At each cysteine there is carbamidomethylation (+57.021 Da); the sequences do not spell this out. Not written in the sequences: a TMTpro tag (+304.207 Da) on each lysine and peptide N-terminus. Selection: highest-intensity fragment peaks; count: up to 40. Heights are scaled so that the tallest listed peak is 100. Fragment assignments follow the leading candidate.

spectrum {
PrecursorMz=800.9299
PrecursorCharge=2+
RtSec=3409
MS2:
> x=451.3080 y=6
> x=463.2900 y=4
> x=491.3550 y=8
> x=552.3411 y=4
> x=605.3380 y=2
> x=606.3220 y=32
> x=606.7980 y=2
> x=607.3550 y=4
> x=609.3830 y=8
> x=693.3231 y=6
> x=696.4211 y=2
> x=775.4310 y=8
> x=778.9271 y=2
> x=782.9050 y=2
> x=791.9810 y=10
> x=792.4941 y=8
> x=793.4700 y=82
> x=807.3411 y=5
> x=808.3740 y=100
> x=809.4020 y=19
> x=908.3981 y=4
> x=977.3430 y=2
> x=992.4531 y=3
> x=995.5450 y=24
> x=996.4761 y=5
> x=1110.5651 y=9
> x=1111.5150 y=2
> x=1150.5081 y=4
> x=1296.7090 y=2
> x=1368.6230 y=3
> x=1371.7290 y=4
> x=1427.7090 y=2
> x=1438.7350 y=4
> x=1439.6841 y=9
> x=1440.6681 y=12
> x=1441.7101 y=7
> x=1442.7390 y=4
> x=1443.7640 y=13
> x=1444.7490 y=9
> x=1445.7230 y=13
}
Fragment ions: 451.3080 [y1]; 609.3830 [y3]; 696.4211 [y4]; 793.4700 [y5]; 995.5450 [y7]; 1110.5651 [y8]; 606.3220 [b2]; 693.3231 [b3]; 808.3740 [b4]; 992.4531 [b6]; 1150.5081 [b8]; 775.4310 [y5-H2O]; 463.2900 [a1]
Interpretation: WDSDPSGTK
Match probability: 99%
Other candidates: nothing close
Mods: only the fixed ones
Molecular formula: C58[13C]14H111N13[15N]4O23
Matched intensity: 64%
Bonds covered: 7 of 8
Observed mass: 1599.845 Da
Order taken from the database: G7-T8

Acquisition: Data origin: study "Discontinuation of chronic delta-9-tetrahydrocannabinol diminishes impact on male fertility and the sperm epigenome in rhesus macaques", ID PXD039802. The material is from Macaca mulatta. Recorded for this sample: run type: fraction series; material: seminal fluid; mixed conditions: pre-THC, moderate THC, heavy THC and post-discontinuation samples plus pooled reference. Peptides were produced with trypsin as the protease. Spectra were acquired on Orbitrap Fusion.